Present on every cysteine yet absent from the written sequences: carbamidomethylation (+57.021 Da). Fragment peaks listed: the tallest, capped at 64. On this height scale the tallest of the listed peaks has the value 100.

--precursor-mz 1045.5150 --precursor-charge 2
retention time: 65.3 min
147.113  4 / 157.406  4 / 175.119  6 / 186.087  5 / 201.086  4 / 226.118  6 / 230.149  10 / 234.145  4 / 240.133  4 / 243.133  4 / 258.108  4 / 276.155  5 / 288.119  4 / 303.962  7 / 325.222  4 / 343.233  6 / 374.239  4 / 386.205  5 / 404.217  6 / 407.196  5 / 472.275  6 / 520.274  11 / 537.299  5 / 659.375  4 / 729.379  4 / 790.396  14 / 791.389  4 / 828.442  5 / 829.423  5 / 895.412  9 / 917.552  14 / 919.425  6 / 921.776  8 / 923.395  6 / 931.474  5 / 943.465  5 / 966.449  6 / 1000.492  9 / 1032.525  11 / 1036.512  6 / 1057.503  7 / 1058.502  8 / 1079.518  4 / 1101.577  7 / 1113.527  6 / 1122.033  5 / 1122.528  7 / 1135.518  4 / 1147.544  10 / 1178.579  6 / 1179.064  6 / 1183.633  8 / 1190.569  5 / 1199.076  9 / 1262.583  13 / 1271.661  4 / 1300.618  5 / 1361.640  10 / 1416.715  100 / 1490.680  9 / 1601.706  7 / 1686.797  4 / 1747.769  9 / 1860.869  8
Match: TKLEQQ[Deamidated]VDDLEGSLEQEK (fairly high, 95%)
Monoisotopic mass: 2089.0063 Da; Matched intensity: 36%; Backbone bonds with an ion: 13 of 17; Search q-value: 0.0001; Residues the ladder does not order: T1-K2, G12-E15
Fragment matches: [(147.113, "y1"), (276.155, "y2"), (404.217, "y3"), (790.396, "y7"), (919.425, "y8"), (1032.525, "y9"), (1147.544, "y10"), (1262.583, "y11"), (1361.640, "y12"), (1490.680, "y13"), (1747.769, "y15"), (1860.869, "y16"), (230.149, "b2"), (343.233, "b3"), (472.275, "b4"), (729.379, "b6"), (828.442, "b7"), (943.465, "b8"), (1058.502, "b9"), (1300.618, "b11"), (1686.797, "b15"), (386.205, "y3-H2O"), (1601.706, "y14-NH3"), (325.222, "b3-H2O"), (1036.512, "precursor-H2O^2")]

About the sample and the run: The sample was sourced from Mus musculus. The digestion used trypsin. The spectra come from Q Exactive HF, and fragmentation was by HCD.